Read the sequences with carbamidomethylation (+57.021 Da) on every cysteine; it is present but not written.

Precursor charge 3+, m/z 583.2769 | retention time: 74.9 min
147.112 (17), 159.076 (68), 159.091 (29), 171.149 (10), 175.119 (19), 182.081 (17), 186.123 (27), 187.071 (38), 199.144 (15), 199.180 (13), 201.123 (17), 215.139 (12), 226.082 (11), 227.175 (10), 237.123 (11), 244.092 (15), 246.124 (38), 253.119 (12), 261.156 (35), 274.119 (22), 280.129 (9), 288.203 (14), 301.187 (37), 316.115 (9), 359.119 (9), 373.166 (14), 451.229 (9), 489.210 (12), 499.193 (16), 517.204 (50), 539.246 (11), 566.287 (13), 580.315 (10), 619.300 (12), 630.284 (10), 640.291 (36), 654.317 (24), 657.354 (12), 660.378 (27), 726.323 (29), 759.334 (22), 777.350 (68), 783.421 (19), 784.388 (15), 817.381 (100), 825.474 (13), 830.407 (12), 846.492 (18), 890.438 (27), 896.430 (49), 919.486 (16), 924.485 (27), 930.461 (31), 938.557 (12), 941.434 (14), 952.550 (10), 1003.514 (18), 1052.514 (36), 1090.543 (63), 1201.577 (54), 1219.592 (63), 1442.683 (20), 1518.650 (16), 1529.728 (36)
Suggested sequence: DAENVESLIHTYDNK, probability 0.99
Calculated mass: 1746.8061 Da
Error: +1.6 ppm
Matched intensity: 37%
Cleavages seen: 11 of 14
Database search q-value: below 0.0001
Fragment assignments: 147.112 is y1, 261.156 is y2, 539.246 is y4, 640.291 is y5, 777.350 is y6, 890.438 is y7, 1003.514 is y8, 1090.543 is y9, 1219.592 is y10, 187.071 is b2, 316.115 is b3, 759.334 is y6-18, 1201.577 is y10-18, 159.076 is a2, 517.204 is int HTYD
Looks chimeric with: SWEDNWIYSEHPGK, 3+, precursor 583.26. Ions: 274.119 is b2, 301.187 is y3, 654.317 is y6, 817.381 is y7, 930.461 is y8

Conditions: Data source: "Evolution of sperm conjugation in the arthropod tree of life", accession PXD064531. Experimental condition: organism: Cuerna striata; material: spermatostyles (pooled from several males); extract: SDS-PAGE gel slice, in-gel tryptic digest; fraction: gel slice 3. Digestion was done with trypsin. Data were collected on Orbitrap Fusion Lumos.